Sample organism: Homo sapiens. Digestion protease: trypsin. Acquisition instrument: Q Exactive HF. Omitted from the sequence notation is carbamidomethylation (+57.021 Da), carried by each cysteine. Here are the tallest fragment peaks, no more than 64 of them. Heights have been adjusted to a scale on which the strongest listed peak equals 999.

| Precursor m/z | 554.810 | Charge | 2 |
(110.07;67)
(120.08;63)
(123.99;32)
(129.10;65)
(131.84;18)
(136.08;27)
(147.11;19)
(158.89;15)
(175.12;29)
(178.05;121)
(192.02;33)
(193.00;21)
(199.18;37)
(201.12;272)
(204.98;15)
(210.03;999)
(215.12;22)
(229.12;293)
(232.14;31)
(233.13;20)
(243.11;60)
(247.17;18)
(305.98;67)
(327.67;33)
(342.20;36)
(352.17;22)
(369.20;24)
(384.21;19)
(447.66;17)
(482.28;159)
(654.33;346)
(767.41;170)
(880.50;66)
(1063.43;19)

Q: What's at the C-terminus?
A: The residue is arginine (R).

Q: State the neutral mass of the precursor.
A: Using (m/z − 1.00728) × 2, the mass is 1107.605 Da.

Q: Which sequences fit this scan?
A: DLLIGDIHGR (99%)

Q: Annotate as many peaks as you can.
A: 110.07 = imm(H), 175.12 = y1, 201.12 = a2, 215.12 = y2-NH3, 229.12 = b2, 232.14 = y2, 327.67 = y6²⁺, 342.20 = b3, 352.17 = y3-NH3, 369.20 = y3, 384.21 = y7²⁺, 482.28 = y4, 654.33 = y6, 767.41 = y7, 880.50 = y8

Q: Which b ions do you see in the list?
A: b2 and b3.

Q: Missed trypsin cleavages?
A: None.